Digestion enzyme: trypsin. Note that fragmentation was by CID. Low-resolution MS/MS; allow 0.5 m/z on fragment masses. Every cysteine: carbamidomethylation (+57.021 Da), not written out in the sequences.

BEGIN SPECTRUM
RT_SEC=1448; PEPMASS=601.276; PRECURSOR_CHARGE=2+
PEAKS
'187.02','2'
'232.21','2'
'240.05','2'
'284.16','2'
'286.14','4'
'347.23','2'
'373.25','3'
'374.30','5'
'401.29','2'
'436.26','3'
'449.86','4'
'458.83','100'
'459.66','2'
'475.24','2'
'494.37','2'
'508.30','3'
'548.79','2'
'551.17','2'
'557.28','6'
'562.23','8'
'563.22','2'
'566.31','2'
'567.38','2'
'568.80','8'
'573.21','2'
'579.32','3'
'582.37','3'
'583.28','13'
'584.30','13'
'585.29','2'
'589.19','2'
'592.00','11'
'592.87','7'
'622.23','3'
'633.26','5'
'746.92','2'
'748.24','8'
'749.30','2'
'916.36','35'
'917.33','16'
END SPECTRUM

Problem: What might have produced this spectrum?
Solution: EGVPADASQDGR
Estimated confidence: 0.99

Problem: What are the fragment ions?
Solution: [(187.02, "b(2)"), (286.14, "b(3)"), (436.26, "b(5)-H2O"), (458.83, "y(9)^2"), (508.30, "y(10)^2"), (551.17, "b(6)-H2O"), (562.23, "y(5)"), (563.22, "y(5)+i"), (592.00, "precursor-H2O^2"), (622.23, "b(7)-H2O"), (633.26, "y(6)"), (748.24, "y(7)"), (749.30, "y(7)+i"), (916.36, "y(9)"), (917.33, "y(9)+i")]

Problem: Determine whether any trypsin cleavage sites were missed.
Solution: None present.

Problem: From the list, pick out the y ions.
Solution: y5, y6, y7, y9 and y10.